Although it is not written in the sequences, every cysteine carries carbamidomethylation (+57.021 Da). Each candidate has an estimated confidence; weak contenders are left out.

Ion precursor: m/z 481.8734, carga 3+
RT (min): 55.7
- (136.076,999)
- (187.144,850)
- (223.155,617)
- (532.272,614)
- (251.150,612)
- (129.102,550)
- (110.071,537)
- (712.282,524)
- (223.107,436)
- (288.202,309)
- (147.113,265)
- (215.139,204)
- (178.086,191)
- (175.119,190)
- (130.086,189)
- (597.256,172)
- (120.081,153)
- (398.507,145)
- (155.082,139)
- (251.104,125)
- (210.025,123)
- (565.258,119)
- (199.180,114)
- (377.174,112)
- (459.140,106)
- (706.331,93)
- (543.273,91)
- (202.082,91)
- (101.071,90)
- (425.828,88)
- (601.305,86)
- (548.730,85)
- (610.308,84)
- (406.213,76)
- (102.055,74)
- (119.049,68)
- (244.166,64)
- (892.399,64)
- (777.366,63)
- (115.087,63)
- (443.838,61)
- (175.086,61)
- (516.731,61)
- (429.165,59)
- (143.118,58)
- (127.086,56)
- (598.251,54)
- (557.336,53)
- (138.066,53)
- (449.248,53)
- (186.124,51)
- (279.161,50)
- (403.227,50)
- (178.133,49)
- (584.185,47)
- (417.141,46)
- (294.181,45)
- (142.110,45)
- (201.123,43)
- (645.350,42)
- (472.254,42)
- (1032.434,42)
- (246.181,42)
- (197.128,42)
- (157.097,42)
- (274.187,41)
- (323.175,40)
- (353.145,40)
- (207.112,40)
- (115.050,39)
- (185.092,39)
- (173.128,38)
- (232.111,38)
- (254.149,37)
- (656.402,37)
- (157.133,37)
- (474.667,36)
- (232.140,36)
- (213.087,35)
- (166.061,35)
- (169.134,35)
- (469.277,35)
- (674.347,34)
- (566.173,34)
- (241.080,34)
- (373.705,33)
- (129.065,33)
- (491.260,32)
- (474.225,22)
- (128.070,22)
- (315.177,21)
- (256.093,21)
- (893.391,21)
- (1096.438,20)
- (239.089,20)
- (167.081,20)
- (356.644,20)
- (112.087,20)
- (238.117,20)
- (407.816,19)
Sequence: YSPGM(+15.99)DAYHCVK, probability 99%
Formula: C62H90N16O20S2
Monoisotopic mass: 1442.5959 Da
Intensity explained: 35%
Backbone bonds with an ion: 9 of 11
Source protein: Zinc finger protein Gfi-1b (GFI1B, Q5VTD9)
Position in protein: 156-167
Taxon: Homo sapiens
Peaks accounted for: {"immonium H": 110.07, "y1-H2O": 129.10, "y1-NH3": 130.09, "immonium Y": 136.08, "y1": 147.11, "a2": 223.11, "y2": 246.18, "b2": 251.10, "y10^3": 398.51, "y3": 406.21, "int. PGM(+15.99)D": 417.14, "y9-CH4SO^2": 516.73, "y4": 543.27, "y9^2": 548.73, "y10-CH4SO^2": 565.26, "y10^2": 597.26, "y5": 706.33, "y6": 777.37, "y7": 892.40, "y9": 1096.44}

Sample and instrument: Sample organism: Homo sapiens. The sample: strain: primary erythroid progenitor (CFU-E) cells; material: whole cell lysate; clinical group: healthy donor; treatment: unstimulated, growth factor deprived; method: label-free LC-MS/MS, Q Exactive. The digesting enzyme was trypsin. The experiment used HCD for fragmentation.